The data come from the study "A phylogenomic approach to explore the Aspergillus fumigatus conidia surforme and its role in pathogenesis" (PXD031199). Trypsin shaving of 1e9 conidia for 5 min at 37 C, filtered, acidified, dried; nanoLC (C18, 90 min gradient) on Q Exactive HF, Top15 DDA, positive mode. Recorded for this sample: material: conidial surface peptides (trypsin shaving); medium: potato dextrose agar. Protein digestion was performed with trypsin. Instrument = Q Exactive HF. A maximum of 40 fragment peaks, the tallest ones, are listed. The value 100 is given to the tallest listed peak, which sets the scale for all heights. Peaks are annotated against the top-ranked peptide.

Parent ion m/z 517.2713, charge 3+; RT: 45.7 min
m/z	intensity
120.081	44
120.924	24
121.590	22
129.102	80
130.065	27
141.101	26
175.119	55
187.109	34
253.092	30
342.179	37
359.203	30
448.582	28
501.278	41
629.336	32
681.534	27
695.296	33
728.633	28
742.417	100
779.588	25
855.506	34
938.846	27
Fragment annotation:
ion	m/z
y7	742.417
y1	175.119
y5	501.278
y3-17	342.179
y8	855.506
a2	187.109
b6	695.296
y6	629.336
y3	359.203
internal-DH	253.092
Assignment: VDIDDHILQAAPSR
Confidence in the match: 90%
Mods: none
Calculated mass: 1548.7896 Da
Bonds covered: 6 of 13
Measured neutral mass: 1548.792 Da
Peptide ends: one end was not made by the enzyme